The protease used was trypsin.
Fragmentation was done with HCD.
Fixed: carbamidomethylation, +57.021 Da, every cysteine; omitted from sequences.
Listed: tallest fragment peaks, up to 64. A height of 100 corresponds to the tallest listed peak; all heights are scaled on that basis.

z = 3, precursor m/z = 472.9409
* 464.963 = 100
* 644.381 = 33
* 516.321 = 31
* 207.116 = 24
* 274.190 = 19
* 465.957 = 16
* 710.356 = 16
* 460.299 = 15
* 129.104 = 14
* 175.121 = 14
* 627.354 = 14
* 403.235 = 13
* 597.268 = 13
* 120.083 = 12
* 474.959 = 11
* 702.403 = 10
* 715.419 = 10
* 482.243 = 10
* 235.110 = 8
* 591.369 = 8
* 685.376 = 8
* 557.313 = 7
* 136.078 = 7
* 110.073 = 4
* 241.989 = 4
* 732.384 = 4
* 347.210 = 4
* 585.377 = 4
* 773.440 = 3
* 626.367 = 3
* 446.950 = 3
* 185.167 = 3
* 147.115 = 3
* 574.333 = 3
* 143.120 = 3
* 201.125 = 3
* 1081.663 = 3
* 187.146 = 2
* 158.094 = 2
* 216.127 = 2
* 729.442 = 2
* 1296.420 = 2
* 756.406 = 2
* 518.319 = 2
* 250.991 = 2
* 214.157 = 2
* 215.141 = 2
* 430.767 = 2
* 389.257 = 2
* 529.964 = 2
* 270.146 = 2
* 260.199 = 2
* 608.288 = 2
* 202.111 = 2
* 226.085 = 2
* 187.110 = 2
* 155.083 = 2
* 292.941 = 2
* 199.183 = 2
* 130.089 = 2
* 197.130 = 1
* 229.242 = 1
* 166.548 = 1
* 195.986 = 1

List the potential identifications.
- KAFLNQAQIEVR (prob. 99%)

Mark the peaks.
175.121: y(1)
274.190: y(2)
403.235: y(3)
516.321: y(4)
644.381: y(5)
715.419: y(6)
347.210: b(3)
460.299: b(4)
702.403: b(6)
773.440: b(7)
158.094: y(1)-NH3
626.367: y(5)-H2O
627.354: y(5)-NH3
557.313: b(5)-NH3
685.376: b(6)-NH3
756.406: b(7)-NH3
120.083: imm(F)

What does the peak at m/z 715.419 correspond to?
That's y(6) at m/z 715.419, in other words the last 6 residues (AQIEVR), charge 1+.

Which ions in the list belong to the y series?
y1, y2, y3, y4, y5 and y6.